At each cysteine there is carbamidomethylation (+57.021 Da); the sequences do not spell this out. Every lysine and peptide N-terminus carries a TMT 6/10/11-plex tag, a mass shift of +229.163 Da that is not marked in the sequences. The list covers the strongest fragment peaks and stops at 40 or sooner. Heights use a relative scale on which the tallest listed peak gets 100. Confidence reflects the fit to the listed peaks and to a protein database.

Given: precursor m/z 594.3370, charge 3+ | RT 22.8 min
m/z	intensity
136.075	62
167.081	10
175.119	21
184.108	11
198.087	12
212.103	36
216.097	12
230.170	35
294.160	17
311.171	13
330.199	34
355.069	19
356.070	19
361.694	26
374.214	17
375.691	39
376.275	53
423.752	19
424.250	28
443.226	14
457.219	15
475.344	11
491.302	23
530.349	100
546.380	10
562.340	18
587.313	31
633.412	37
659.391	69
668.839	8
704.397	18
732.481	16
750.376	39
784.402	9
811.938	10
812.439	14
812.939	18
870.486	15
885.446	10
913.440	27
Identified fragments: y1 = 175.119 | y3 = 374.214 | y5(2+) = 423.752 | b9(2+) = 704.397 | immonium Y = 136.075 | cleaved tag = 230.170
Interpretation: VSGIAYDKDQAR, probability 0.90
Chemical formula: C72[13C]8H131N19[15N]2O24
Calculated mass: 1779.9885 Da
Explained intensity: 17%
Bonds covered: 3 of 11
Neutral mass: 1779.989 Da
Order not shown by the fragments: V1-D7, K8-D9, Q10-A11
Probable second peptide in the scan: GHYYYPNPADK, 3+, precursor 594.98. Ions: y1 = 376.275 | b2 = 424.250 | y2 = 491.302 | y3 = 562.340 | b3 = 587.313 | y4 = 659.391 | b4 = 750.376 | y6 = 870.486 | b5 = 913.440

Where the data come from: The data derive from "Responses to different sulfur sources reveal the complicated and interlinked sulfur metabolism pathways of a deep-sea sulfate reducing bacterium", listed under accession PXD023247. This one is from Oceanidesulfovibrio marinus. Experimental condition: run type: fraction series; strain: CS1; material: cells. Protein cleavage by trypsin. The instrument was Q Exactive Plus, and the fragmentation method was HCD.